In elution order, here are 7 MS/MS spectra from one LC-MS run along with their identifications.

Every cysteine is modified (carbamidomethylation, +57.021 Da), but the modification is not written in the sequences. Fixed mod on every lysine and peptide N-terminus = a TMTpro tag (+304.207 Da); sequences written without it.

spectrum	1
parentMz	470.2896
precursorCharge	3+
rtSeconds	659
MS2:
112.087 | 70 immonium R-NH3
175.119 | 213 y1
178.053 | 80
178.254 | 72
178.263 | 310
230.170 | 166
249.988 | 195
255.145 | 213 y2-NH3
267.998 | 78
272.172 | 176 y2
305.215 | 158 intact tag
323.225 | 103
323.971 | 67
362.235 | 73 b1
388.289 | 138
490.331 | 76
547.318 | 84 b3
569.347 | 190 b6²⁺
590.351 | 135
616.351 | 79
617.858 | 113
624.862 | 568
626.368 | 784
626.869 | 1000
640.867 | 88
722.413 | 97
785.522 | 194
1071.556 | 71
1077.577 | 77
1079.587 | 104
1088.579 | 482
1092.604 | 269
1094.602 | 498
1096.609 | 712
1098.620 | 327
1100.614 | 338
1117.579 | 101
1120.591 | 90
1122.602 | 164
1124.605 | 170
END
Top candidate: GQGTGKPR
Confidence: fairly high, 90%
Backbone bonds with an ion: 4 of 7

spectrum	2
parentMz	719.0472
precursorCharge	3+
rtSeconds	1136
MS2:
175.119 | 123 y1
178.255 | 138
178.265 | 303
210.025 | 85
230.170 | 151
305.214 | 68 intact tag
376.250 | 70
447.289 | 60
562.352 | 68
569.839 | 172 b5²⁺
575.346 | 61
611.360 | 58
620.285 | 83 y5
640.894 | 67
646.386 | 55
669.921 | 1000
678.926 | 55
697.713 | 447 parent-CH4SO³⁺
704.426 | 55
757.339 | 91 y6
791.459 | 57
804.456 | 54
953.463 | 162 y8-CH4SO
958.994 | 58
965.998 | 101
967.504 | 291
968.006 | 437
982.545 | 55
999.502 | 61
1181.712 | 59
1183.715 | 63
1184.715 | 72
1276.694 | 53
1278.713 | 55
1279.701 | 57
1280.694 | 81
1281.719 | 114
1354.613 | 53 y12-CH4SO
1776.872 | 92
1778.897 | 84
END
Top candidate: KTANDM(ox)IHAENMR
Confidence: fairly high, 90%
Backbone bonds with an ion: 4 of 12

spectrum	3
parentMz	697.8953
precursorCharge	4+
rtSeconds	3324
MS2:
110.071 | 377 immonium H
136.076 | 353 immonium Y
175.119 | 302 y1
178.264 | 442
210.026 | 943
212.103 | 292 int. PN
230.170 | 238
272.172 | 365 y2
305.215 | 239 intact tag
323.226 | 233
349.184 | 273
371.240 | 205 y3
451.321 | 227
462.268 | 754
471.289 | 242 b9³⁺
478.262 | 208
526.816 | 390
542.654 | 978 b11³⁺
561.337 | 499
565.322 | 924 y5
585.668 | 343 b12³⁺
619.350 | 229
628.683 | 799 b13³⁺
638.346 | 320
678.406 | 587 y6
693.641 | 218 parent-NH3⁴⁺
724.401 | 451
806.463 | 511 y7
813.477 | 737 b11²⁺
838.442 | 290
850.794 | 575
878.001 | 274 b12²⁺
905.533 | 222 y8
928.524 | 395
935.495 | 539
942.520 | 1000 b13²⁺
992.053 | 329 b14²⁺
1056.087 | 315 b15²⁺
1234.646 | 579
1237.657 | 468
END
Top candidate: LRPRPYLPNVDEEVQIGHVPR
Confidence: high, 99%
Backbone bonds with an ion: 10 of 20

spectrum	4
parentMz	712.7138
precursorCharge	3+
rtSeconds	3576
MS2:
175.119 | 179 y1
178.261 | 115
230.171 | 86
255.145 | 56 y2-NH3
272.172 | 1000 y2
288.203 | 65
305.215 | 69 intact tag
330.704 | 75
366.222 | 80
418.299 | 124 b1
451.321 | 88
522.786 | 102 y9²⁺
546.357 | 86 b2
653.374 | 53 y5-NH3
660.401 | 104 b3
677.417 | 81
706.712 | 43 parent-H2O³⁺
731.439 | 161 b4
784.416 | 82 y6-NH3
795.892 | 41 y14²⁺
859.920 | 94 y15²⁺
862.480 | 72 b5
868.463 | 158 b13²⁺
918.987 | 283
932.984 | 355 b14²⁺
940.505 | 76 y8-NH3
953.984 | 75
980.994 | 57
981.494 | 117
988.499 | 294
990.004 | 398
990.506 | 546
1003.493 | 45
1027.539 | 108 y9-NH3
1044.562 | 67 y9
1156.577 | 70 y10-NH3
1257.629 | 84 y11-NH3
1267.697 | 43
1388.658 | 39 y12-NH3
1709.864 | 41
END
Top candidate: LQNAMTESGVMLREPR
Confidence: high, 99%
Backbone bonds with an ion: 9 of 15

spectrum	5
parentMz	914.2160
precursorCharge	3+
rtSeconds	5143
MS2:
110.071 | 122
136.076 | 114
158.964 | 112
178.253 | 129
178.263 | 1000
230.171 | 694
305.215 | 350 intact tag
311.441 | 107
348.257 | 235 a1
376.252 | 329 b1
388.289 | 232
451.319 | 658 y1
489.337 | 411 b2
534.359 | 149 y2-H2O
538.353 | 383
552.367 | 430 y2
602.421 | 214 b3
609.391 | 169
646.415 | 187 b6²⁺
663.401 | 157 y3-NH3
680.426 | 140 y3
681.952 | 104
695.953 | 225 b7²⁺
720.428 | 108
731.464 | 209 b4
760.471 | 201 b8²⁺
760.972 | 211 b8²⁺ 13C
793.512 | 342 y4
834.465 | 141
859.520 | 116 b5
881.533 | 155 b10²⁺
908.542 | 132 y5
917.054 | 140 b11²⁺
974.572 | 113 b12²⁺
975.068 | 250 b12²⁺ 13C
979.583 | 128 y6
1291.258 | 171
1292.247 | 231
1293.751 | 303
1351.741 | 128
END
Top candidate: ALIEQKVELEADLQTK
Confidence: high, 99%
Backbone bonds with an ion: 14 of 15

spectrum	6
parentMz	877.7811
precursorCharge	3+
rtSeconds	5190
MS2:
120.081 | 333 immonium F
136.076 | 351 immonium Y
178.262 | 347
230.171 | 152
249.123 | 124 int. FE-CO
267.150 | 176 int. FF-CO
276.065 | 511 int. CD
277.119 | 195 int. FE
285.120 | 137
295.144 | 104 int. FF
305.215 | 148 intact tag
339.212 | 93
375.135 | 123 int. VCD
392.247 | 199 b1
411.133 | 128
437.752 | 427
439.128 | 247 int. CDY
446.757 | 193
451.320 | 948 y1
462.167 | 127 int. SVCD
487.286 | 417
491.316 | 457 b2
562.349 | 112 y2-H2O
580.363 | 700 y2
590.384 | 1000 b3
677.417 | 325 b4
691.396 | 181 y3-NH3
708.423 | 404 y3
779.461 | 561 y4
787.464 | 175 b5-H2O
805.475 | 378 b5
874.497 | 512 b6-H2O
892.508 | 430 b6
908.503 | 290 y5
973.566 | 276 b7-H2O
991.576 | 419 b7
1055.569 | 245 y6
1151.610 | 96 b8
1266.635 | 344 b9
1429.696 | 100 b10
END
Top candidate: SVVSQSVCDYFFEAQEK
Confidence: high, 99%
Backbone bonds with an ion: 16 of 16

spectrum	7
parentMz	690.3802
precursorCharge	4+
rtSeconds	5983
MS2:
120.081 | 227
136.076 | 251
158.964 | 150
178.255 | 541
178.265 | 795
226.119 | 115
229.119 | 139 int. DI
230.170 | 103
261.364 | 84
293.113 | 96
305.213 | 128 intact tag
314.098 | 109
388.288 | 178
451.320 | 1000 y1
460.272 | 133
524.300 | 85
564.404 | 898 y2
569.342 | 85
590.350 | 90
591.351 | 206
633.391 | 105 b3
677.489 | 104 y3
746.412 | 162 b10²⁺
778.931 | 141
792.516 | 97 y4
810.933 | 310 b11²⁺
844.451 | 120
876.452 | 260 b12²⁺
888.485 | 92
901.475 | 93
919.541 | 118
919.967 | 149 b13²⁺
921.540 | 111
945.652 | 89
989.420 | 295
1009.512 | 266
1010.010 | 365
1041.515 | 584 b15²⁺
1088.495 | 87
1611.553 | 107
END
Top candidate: SLQLLM(ox)DRVDEMSQDIIK
Confidence: high, 99%
Backbone bonds with an ion: 9 of 17

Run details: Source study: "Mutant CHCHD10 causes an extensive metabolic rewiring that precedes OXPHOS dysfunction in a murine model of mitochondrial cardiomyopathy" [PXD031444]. In terms of species, the sample is from Mus musculus. The study asks how mutant CHCHD10 drives metabolic rewiring and the mitochondrial integrated stress response in the heart before bioenergetic failure. Heart tissue from CHCHD10 knock-in mutant mice and wild-type controls was profiled by proteomics. The proteins had been digested by trypsin. Peptides were fragmented with HCD and the spectra were recorded on Orbitrap Fusion Lumos.